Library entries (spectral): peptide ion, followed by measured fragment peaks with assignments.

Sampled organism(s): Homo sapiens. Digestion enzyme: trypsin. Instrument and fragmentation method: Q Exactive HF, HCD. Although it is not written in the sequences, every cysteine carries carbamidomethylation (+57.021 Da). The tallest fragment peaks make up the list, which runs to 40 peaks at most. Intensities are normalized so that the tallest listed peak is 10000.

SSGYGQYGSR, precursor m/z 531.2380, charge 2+
127.087, 8809
129.066, 1313
136.076, 9517 = imm(Y)
147.076, 1796 = a2
155.082, 5024
157.061, 958 = b2-H2O
175.119, 1232 = y1
193.097, 3132
206.324, 3350
214.083, 1730 = b3-H2O
319.172, 1122 = y3
482.236, 3228 = y4
650.283, 975 = y6-NH3
667.315, 10000 = y6
668.308, 1631
810.368, 4006
830.379, 1135 = y7
877.399, 1012
887.397, 3735 = y8
907.429, 9180
1003.281, 1682
Est. probability: 0.99

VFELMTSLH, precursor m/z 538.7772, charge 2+
120.081, 10000 = imm(F)
127.087, 873
136.076, 1202
156.077, 8071 = y1
185.164, 2861
201.124, 687 = int SL
219.150, 4441 = a2
235.119, 1088
247.144, 1074 = b2
253.129, 4114
259.258, 628
275.525, 693
277.118, 844 = int FE
299.061, 1241
300.059, 745
301.059, 2100
371.402, 668
417.036, 706
442.211, 654
499.234, 884
588.286, 704 = y5
701.362, 964 = y6
Est. probability: 0.99